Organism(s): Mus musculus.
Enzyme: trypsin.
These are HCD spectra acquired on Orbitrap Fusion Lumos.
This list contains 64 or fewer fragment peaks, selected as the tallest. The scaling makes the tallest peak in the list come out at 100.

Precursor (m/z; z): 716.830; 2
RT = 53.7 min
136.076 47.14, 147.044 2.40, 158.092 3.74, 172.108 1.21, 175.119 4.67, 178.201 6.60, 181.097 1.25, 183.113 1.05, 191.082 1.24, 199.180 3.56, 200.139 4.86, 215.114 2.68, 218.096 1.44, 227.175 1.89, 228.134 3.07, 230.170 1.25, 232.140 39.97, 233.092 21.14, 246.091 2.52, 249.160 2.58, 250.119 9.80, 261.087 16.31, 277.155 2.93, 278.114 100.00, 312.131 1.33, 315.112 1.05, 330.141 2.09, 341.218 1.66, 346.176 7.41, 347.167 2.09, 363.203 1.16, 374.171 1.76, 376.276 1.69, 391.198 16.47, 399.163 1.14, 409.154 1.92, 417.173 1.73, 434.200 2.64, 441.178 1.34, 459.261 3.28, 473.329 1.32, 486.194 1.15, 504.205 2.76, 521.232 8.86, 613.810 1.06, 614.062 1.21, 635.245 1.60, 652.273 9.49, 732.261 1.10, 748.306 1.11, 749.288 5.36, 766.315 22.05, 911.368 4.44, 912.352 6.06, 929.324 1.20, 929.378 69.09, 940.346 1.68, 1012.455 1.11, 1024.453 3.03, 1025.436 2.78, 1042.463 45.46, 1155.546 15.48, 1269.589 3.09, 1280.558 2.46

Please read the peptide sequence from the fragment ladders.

The precursor's neutral mass is 1431.645 Da, given m/z 716.830 and charge 2+.

The y ions, taken from the C-terminus, build up from water plus a proton (19.018):
y1 175.119: +156.101 = R
y2 232.140: +57.021 = G
y3 347.167: +115.027 = D
y4 434.200: +87.033 = S
y5 521.232: +87.032 = S
y6 652.273: +131.041 = M
y7 766.315: +114.042 = N
y8 929.378: +163.063 = Y
y9 1042.463: +113.085 = L/I
y10 1155.546: +113.083 = L/I
y11 1269.589: +114.043 = N
Delta mass, final y ion to intact peptide (MH+): 163.06 = Y

Reading from the N-terminal end, the b series starts at a proton (1.007):
b2 278.114: +277.107 = a mass that would fit N + Y
b3 391.198: +113.084 = L/I

The match is YNIIYNMSSDGR (calculated mass 1431.645 Da). The ladders do not distinguish L from I.

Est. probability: 99%
Ions assigned: Imm-Y (136.076), y(1)-NH3 (158.092), y(1) (175.119), int. II-CO (199.180), int. NI-CO (200.139), y(2)-NH3 (215.114), int. NM-CO (218.096), int. II (227.175), int. NI (228.134), y(2) (232.140), int. NM (246.091), int. IY-CO (249.160), a(2) (250.119), b(2)-NH3 (261.087), int. IY (277.155), b(2) (278.114), y(3)-NH3 (330.141), int. NII (341.218), y(3) (347.167), a(3) (363.203), b(3)-NH3 (374.171), b(3) (391.198), int. YNM (409.154), y(4)-NH3 (417.173), y(4) (434.200), y(5)-NH3 (504.205), y(5) (521.232), y(6)-NH3 (635.245), y(6) (652.273), y(7)-H2O (748.306), y(7)-NH3 (749.288), y(7) (766.315), y(8)-H2O (911.368), y(8)-NH3 (912.352), y(8) (929.378), y(9)-H2O (1024.453), y(9)-NH3 (1025.436), y(9) (1042.463), y(10) (1155.546), y(11) (1269.589)